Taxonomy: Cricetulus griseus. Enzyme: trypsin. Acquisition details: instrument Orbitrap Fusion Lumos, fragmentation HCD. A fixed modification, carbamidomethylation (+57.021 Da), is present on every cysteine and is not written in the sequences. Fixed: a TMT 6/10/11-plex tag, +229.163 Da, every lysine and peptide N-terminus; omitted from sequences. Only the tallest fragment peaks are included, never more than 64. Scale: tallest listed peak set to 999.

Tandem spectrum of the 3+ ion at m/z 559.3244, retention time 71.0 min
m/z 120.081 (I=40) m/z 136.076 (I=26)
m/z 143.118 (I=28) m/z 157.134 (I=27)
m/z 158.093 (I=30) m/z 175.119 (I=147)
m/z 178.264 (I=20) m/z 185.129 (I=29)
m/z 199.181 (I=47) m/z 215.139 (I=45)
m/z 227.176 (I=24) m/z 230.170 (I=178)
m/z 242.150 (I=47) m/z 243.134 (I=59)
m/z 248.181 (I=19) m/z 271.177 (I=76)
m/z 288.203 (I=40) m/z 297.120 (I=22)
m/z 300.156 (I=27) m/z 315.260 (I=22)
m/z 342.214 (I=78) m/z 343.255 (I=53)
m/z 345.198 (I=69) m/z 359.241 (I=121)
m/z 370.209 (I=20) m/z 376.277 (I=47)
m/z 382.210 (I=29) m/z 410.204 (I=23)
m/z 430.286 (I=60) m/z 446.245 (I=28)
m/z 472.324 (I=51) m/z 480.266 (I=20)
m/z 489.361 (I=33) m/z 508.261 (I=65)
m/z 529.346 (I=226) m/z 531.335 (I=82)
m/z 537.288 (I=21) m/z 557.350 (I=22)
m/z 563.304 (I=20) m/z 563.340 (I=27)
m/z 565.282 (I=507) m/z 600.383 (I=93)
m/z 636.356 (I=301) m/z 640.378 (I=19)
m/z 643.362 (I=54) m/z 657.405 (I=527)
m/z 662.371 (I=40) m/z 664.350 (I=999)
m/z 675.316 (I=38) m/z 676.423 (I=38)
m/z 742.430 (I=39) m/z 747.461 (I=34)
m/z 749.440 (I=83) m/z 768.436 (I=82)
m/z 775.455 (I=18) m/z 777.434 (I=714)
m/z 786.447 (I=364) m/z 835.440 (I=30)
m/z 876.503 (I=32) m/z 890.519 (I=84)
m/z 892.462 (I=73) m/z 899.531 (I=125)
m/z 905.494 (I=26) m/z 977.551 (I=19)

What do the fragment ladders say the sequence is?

The neutral mass is 1674.951 Da for the 3+ precursor at m/z 559.3244.

The y-ion series, read from the C-terminus, with a start of 19.018 (water plus a proton):
y1 175.119: +156.101 = R
y2 288.203: +113.084 = L/I
y3 359.241: +71.038 = A
y4 472.324: +113.083 = L/I
y5 529.346: +57.022 = G
y6 600.383: +71.037 = A
y7 657.405: +57.022 = G
y8 786.447: +129.042 = E
y9 899.531: +113.084 = L/I
End of the y ladder to MH+: 776.43 = a gap that this step does not resolve

b series, read from the N-terminus, starting from a proton (1.007):
b1 345.198: +344.191 = D with the terminal +229.16
b2 508.261: +163.063 = Y
b3 565.282: +57.021 = G
b4 664.350: +99.068 = V
b5 777.434: +113.084 = L/I
b6 890.519: +113.085 = L/I

Peptide matched to the spectrum: DYGVLLEGAGIALR, computed mass 1674.951 Da. The masses do not tell L from I, so that choice is not read from the ladders.

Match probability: 0.99
Fragment matches:
136.076 → immonium Y
157.134 → internal-IA-CO
158.093 → y1-NH3
175.119 → y1
185.129 → internal-IA
199.181 → internal-LL-CO
215.139 → internal-LE-CO
227.176 → internal-LL
230.170 → whole tag
242.150 → internal-AGI
243.134 → internal-LE
271.177 → y2-NH3
288.203 → y2
300.156 → internal-LEG
342.214 → y3-NH3
345.198 → b1
359.241 → y3
472.324 → y4
480.266 → a2
508.261 → b2
529.346 → y5
537.288 → a3
565.282 → b3
600.383 → y6
636.356 → a4
640.378 → y7-NH3
657.405 → y7
664.350 → b4
749.440 → a5
768.436 → y8-H2O
777.434 → b5
786.447 → y8
890.519 → b6
899.531 → y9